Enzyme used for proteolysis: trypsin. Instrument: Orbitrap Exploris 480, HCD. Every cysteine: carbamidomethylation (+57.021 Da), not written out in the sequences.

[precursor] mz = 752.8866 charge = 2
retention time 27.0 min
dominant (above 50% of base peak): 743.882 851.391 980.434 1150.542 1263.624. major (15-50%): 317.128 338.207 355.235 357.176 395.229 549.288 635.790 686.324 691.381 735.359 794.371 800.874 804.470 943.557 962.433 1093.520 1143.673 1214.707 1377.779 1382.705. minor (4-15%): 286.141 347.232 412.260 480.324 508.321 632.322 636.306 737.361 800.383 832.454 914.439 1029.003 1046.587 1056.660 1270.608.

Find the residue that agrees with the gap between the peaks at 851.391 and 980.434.
The distance between the peaks is 129.043, which fits the residue mass of glutamate (E), 129.043.

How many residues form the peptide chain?
15 residues long.

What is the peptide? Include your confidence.
QLLGLEGGGMSDLSK, 99%

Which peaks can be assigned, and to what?
| m/z | ion |
|---|---|
| 338.207 | b3-NH3 |
| 347.232 | y3 |
| 355.235 | b3 |
| 357.176 | GLEG internal |
| 395.229 | b4-NH3 |
| 412.260 | b4 |
| 549.288 | y5 |
| 632.322 | y13++ |
| 743.882 | parent-H2O++ |
| 794.371 | y8 |
| 851.391 | y9 |
| 962.433 | y10-H2O |
| 980.434 | y10 |
| 1093.520 | y11 |
| 1150.542 | y12 |
| 1263.624 | y13 |
Probable co-eluting peptide: KYASIGDVIVVSVR (2+), giving y9 943.557, b10 1046.587, y11 1143.673, y12 1214.707, y13 1377.779